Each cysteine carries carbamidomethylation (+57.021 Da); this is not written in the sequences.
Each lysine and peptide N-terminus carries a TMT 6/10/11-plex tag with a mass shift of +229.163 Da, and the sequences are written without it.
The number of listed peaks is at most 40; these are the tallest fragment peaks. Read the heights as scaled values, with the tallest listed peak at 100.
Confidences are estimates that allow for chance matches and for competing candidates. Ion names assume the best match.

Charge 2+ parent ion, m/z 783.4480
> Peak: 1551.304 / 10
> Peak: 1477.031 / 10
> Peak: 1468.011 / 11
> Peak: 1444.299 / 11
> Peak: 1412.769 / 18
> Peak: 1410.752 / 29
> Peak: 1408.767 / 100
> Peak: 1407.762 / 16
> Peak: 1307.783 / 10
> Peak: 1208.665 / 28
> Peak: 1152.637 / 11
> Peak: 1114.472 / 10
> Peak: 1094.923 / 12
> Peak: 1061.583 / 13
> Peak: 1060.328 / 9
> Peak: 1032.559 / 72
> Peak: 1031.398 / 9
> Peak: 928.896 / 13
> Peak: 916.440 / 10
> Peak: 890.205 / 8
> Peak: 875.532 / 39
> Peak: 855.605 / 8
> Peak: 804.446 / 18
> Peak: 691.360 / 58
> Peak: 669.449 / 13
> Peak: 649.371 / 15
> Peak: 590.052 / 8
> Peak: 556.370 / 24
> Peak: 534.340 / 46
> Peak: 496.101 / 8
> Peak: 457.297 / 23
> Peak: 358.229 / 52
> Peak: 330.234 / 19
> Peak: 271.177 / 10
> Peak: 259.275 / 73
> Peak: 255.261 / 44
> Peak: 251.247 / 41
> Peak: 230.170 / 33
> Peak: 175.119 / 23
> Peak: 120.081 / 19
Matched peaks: 175.119: y1 +R, 534.340: y4 +FVL, 649.371: y5 +D, 875.532: y7 +IL, 1208.665: y10 +FAD, 358.229: b1 +Q, 691.360: b4 +FAD, 804.446: b5 +I, 1032.559: b7 +LD, 271.177: y2-NH3, 330.234: a1, 120.081: imm F, 230.170: cleaved tag
Putative peptide: QFADILDFVLR
Match confidence: confident
Mods: only the fixed ones
Elemental formula: C71[13C]4H117N16[15N]O19
Error: -0.1 ppm
Bond coverage: 6 of 10
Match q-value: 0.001
From protein: CYRIA/CYRIB Rac1 binding domain-containing protein (MGAL_10B050588, A0A8B6FTK4)
Location: 132-142
Stretches of unproven order: F2-D4, F8-L10

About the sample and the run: The sample was obtained from Mytilus galloprovincialis. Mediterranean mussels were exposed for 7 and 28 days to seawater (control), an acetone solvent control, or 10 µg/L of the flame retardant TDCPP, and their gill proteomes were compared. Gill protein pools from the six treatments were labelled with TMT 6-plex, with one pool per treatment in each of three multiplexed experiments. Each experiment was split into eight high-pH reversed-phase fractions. Sample conditions: run type: fraction series; material: gills; mixed conditions: control, solvent control (acetone) and TDCPP 10 µg/L at 7 and 28 days; extract: high pH reversed-phase peptide fraction; fraction: fraction 7. Proteins were digested with trypsin. Instrument = LTQ Orbitrap Elite.